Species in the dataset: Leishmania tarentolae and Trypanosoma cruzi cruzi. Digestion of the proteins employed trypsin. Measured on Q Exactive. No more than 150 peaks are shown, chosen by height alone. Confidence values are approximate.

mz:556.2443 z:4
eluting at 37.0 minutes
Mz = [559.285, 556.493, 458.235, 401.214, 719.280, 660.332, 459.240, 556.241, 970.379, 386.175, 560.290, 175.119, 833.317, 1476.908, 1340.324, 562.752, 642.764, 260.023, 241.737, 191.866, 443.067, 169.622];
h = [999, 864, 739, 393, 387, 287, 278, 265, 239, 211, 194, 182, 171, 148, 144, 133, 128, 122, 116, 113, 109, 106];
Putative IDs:
* NRDMSDNHKGEDYTTGPER | very high
Modifications: none | Molecular formula: C88H136N30O36S
Labelled peaks: 559.285 y5, 458.235 y4, 401.214 y3, 719.280 b6, 660.332 y6, 459.240 y4 13C, 556.241 prec(4+), 970.379 b8, 386.175 b3, 560.290 y5 13C, 175.119 y1, 833.317 b7, 562.752 y10(2+), 642.764 b11(2+)